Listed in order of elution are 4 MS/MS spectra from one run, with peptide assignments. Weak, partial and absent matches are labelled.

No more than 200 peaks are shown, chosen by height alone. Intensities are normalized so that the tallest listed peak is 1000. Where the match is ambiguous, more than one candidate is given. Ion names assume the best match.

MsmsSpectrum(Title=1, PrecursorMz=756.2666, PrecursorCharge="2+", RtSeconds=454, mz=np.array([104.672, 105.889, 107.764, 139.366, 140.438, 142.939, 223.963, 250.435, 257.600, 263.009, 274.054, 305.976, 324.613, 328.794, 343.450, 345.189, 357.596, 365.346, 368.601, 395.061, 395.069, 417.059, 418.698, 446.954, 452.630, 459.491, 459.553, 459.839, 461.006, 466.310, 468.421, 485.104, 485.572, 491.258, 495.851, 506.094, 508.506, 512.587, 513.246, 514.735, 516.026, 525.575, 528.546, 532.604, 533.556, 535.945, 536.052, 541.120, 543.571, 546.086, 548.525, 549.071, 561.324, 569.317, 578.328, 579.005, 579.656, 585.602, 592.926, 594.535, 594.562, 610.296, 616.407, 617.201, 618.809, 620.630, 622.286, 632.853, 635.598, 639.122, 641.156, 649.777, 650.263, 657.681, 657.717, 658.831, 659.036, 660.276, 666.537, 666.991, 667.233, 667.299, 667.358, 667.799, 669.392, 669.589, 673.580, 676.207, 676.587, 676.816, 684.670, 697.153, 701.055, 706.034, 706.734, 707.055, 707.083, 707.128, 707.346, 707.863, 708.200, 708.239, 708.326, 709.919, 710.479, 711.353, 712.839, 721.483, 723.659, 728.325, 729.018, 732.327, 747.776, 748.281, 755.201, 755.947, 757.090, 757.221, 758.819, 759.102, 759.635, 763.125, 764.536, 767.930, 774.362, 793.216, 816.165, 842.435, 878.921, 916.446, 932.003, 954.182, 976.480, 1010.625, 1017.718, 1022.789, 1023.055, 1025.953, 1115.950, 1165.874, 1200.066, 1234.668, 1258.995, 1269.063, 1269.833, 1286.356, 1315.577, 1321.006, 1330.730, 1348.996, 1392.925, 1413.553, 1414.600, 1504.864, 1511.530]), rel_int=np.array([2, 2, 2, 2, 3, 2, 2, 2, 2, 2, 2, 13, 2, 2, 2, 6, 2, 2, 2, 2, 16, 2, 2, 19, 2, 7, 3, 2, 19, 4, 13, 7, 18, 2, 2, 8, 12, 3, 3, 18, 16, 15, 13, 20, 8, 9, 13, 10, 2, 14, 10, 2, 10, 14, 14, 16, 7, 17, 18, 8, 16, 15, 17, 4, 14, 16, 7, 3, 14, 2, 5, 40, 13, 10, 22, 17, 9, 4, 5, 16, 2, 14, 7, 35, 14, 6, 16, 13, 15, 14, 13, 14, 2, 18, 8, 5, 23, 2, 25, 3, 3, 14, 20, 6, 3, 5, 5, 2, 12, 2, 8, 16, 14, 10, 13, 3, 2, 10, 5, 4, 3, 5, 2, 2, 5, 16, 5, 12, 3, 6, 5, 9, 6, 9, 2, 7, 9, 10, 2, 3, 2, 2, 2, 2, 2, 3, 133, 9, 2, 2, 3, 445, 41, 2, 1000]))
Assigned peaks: none
Ranked matches: none found

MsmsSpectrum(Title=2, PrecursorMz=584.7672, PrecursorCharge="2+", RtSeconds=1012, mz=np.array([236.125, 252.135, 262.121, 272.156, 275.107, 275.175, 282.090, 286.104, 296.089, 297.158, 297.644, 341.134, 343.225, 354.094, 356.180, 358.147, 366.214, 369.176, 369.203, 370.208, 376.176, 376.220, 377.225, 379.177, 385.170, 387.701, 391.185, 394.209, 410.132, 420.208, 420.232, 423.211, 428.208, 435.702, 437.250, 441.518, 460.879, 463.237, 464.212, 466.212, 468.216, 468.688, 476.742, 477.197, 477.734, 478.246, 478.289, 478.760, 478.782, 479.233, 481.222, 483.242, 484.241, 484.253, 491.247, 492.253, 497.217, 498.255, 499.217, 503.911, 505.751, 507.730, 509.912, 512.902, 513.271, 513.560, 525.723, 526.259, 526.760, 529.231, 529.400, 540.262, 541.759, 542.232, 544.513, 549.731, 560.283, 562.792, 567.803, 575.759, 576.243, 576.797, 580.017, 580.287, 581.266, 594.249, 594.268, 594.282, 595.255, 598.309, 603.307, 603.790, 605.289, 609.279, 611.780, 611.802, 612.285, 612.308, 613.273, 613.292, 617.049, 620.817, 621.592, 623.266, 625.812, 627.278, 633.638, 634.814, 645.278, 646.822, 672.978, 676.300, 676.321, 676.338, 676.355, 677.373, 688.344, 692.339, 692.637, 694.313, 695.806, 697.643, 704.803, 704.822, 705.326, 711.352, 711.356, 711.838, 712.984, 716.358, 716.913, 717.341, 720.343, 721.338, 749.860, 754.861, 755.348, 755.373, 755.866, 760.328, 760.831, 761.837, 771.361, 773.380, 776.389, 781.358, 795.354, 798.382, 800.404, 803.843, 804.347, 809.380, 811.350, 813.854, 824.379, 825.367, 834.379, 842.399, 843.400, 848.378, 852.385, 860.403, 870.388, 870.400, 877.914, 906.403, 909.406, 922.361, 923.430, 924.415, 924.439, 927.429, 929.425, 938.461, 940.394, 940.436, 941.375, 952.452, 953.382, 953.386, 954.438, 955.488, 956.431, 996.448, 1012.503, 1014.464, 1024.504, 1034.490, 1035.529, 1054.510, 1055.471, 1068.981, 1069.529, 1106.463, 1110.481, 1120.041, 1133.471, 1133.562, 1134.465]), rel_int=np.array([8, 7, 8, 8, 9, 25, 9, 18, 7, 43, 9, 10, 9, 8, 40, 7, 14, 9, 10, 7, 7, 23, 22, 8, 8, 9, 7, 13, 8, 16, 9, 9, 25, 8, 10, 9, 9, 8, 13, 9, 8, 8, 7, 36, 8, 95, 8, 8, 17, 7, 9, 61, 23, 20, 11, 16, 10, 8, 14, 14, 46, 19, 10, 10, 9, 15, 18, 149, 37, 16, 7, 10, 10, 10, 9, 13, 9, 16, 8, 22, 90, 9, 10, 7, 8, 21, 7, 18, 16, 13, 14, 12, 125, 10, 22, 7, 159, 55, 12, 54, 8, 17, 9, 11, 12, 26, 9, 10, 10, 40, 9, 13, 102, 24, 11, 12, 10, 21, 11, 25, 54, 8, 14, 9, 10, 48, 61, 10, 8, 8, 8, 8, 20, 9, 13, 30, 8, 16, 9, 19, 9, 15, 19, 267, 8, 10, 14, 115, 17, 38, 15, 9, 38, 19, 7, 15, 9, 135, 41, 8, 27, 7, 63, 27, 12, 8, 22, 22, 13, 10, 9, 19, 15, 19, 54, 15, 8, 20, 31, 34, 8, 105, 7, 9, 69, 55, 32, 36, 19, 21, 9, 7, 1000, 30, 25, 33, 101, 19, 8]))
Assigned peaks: none
Ranked matches: unknown

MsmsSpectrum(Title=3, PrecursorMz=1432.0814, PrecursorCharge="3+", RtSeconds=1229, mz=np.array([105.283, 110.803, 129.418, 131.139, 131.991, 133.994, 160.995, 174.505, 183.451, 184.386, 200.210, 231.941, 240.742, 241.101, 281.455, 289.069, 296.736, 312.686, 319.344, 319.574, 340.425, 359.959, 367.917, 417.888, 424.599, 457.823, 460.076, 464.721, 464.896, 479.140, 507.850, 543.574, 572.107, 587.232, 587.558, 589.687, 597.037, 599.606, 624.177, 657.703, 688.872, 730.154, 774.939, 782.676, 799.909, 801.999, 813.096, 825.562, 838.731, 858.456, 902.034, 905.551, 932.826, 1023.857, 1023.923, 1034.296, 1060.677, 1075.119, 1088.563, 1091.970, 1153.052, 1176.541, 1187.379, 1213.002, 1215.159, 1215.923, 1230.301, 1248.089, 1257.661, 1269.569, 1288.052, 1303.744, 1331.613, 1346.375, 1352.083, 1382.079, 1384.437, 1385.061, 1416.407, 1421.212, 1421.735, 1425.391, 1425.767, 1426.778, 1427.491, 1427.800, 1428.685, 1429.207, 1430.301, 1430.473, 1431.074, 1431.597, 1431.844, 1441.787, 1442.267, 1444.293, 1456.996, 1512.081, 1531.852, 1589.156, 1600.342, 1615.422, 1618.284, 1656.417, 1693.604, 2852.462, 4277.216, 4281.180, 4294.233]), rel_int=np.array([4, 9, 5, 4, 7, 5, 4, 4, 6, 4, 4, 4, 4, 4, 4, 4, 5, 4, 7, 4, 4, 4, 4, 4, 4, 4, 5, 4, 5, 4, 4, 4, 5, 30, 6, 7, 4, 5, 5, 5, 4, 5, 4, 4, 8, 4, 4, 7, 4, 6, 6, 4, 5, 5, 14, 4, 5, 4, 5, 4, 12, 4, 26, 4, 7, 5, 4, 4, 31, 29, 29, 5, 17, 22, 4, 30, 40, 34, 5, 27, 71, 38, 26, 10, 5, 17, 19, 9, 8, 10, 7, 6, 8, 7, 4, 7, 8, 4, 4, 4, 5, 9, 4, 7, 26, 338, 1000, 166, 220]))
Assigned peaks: none
Ranked matches: unassigned

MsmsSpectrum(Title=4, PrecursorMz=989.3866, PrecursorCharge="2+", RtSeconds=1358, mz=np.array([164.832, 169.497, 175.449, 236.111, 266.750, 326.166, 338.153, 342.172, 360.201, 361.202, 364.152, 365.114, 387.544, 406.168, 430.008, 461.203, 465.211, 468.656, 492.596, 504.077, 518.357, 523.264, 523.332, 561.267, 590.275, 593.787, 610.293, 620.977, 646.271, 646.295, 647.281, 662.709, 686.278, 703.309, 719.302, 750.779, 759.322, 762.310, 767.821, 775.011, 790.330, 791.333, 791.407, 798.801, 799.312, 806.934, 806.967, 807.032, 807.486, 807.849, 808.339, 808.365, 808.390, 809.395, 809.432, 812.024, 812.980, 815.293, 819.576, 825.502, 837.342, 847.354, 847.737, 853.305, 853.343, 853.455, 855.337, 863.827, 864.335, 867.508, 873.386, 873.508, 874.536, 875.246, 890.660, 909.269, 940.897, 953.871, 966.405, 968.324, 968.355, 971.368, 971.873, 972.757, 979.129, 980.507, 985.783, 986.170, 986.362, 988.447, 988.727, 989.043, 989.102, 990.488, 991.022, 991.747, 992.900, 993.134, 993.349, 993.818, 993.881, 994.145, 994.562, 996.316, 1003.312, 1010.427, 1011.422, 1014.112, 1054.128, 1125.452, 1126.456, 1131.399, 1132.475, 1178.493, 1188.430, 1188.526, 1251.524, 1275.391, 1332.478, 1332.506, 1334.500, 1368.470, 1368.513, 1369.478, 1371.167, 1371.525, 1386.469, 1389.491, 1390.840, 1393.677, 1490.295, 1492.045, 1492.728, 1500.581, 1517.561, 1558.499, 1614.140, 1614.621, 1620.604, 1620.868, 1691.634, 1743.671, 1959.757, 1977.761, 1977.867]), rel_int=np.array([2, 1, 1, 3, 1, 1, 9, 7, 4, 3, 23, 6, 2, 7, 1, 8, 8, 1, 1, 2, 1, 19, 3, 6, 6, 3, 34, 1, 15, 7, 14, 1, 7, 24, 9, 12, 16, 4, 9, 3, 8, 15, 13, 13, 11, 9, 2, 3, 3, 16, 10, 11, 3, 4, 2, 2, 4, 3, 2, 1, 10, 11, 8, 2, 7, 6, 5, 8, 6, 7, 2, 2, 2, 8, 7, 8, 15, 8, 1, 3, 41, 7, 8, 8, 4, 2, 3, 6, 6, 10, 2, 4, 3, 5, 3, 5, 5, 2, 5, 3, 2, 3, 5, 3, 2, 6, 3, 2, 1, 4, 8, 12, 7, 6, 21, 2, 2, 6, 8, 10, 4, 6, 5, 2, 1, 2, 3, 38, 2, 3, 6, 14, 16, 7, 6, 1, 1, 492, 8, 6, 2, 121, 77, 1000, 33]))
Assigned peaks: none
Ranked matches: none found

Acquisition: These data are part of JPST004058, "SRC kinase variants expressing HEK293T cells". Origin (species): Homo sapiens. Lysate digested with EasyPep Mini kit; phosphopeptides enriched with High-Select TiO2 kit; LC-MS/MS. Experimental condition: strain: HEK293T; material: cell lysate; extract: TiO2 phosphopeptide enrichment. Proteolysis: trypsin.